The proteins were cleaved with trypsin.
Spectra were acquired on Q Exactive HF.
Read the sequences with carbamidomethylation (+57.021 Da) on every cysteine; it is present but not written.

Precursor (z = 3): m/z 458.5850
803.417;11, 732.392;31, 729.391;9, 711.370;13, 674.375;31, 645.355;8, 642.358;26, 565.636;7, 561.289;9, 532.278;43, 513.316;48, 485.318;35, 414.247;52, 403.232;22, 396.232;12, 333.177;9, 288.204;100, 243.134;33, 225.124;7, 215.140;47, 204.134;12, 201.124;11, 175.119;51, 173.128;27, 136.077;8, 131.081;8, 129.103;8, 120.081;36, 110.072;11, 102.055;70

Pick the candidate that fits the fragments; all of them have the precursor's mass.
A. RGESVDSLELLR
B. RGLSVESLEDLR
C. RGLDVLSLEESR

Chosen: B (RGLSVESLEDLR). Matching b and y ions: 2 for A, 10 for B and 1 for C.

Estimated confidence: 99%
Ions assigned: 175.119 [y1], 288.204 [y2], 403.232 [y3], 532.278 [y4], 645.355 [y5], 732.392 [y6], 414.247 [b4], 513.316 [b5], 642.358 [b6], 729.391 [b7], 396.232 [b4-H2O], 485.318 [a5], 173.128 [internal LS-CO], 201.124 [internal LS], 215.140 [internal LE-CO], 225.124 [internal LE-H2O], 243.134 [internal LE], 102.055 [E immonium]